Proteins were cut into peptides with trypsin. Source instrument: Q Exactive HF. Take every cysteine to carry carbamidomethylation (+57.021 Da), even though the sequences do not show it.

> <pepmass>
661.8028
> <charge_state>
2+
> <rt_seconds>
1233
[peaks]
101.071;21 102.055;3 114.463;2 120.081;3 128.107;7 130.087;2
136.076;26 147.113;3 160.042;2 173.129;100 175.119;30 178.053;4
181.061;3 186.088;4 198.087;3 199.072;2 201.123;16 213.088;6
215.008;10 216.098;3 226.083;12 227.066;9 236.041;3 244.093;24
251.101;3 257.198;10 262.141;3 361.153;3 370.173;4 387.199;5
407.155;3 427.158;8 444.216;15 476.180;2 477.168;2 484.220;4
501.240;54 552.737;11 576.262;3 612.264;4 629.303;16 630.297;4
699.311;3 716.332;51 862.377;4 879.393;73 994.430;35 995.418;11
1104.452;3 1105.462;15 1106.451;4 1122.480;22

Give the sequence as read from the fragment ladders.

The neutral mass of the precursor (m/z 661.8028, 2+) is 1321.591 Da.

y ions in order from the C-terminus, measured from water plus a proton (19.018):
y1 175.119: +156.101 = R
y3 387.199: +212.080 = a gap that could be D + P
y? 501.240: +114.041 = a gap consistent with N, or G + G
y? 629.303: +128.063 = Q
y? 716.332: +87.029 = S
y? 994.430: +278.098 = a gap that could be D + Y, or F + M
y? 1122.480: +128.050 = Q
Last y ion to whole peptide (MH+): 200.12 = a gap that could be L/I + S, or T + V

b ladder as read from the N-terminus, with a proton (1.007) as the base:
b2 201.123: +200.116 = a gap that could be L/I + S, or T + V
b4 444.216: +243.093 = a gap that could be D + Q, or E + N, or G + W
b? 879.393: +435.177 = a stretch that the mass alone does not identify

Across the two ladders, b 444.216 to the complement of y 994.430: 115.04 = D
Across the two ladders, b 444.216 to the complement of y 716.332: 163.06 = Y
Across the two ladders, b 879.393 to the complement of y 501.240: 57.03 = G
Across the two ladders, b 879.393 to the complement of y 387.199: 57.01 = G

Result: [200.116]QDYSQGG[212.080]R, incomplete where a mass is shown.

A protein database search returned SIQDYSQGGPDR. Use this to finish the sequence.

200.116 = SI (calculated 200.116)
212.080 = PD (calculated 212.080)
Total: 1321.590 Da calculated, 1321.591 Da from the precursor.

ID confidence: 99%
Peak labels:
- 101.071: Imm-Q
- 136.076: Imm-Y
- 173.129: a2
- 175.119: y1
- 186.088: int. QG
- 198.087: int. SQ-H2O
- 201.123: b2
- 213.088: int. PD
- 216.098: int. SQ
- 244.093: int. QD
- 370.173: y3-NH3
- 387.199: y3
- 407.155: int. QDY
- 444.216: b4
- 484.220: y5-NH3
- 501.240: y5
- 552.737: y10-H2O²⁺
- 612.264: y6-NH3
- 629.303: y6
- 699.311: y7-NH3
- 716.332: y7
- 862.377: y8-NH3
- 879.393: b8
- 994.430: y9
- 1104.452: y10-H2O
- 1105.462: y10-NH3
- 1122.480: y10